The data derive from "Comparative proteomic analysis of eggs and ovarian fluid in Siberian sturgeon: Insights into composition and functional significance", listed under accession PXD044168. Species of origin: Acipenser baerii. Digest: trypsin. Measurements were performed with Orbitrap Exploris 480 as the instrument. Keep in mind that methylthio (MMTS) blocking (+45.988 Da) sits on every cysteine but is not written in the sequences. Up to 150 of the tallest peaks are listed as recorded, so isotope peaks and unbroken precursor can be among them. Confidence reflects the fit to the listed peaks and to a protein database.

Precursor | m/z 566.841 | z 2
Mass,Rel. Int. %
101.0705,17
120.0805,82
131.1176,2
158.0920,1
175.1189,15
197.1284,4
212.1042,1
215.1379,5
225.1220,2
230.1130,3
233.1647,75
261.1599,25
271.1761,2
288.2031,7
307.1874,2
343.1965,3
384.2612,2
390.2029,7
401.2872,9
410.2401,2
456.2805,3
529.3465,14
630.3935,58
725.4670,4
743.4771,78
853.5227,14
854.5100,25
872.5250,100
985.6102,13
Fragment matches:
y1 +R: 175.1189
y2 +L: 288.2031
y3 +L: 401.2872
y4 +Q: 529.3465
y5 +T: 630.3935
y6 +L: 743.4771
y7 +Q[+0.9840]: 872.5250
y8 +L: 985.6102
b2 +FL: 261.1599
b3 +Q[+0.9840]: 390.2029
y1-NH3: 158.0920
y2-NH3: 271.1761
y3-NH3: 384.2612
y5-NH3 2+: 307.1874
y6-H2O: 725.4670
y7-H2O: 854.5100
a2: 233.1647
internal LT-H2O: 197.1284
internal TQ-H2O: 212.1042
internal LT: 215.1379
internal TQ: 230.1130
internal LTQ: 343.1965
internal LTQL: 456.2805
immonium Q: 101.0705
immonium F: 120.0805
Candidate: FLQ[+0.9840]LTQLLR, probability 99%
PTMs: deamidation on Q3; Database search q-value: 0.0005; Order taken from the database: none